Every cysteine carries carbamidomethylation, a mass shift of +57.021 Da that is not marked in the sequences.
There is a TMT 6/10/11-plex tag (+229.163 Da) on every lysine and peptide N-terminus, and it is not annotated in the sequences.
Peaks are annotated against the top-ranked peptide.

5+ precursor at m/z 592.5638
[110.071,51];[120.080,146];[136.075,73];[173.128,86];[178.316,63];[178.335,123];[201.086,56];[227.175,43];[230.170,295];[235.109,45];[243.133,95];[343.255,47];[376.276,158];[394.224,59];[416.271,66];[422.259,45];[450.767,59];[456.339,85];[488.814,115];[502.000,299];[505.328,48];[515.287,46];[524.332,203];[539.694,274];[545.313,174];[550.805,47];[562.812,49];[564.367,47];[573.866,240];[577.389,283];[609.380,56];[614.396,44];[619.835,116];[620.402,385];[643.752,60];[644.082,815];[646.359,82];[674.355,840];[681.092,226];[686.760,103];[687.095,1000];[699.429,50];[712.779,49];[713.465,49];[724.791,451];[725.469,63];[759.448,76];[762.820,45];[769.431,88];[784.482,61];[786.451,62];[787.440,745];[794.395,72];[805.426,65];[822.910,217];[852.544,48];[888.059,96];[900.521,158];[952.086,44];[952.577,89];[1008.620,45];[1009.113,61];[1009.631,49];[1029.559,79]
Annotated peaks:
ion	m/z
internal EA	201.09
internal LL	227.18
tag ion	230.17
internal EL	243.13
y1	376.28
b2	416.27
y4++	488.81
y7+++	502.00
y5++	524.33
y8+++	539.69
b3	545.31
y6++	573.87
y9+++	577.39
y10+++	620.40
y11+++	644.08
a4	646.36
b4	674.36
y12+++	687.10
y13+++	724.79
a5	759.45
b5-H2O	769.43
b5	787.44
b6	900.52
b7	1029.56
Call: SVEELLEAELLKVANKEK
Probability correct: 99%
Also possible: none close
Molecular formula: C122[13C]16H236N26[15N]4O39
Calculated monoisotopic mass: 2957.7824 Da
Precursor error: +0.1 ppm
Share of listed intensity explained: 71%
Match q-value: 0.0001
Observed mass: 2957.783 Da

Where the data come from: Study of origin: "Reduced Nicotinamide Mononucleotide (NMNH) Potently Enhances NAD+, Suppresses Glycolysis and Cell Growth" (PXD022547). Sample species: Homo sapiens. Experimental condition: material: cultured cells. The proteins had been digested by trypsin. Fragmentation: HCD; instrument: Orbitrap Fusion Lumos.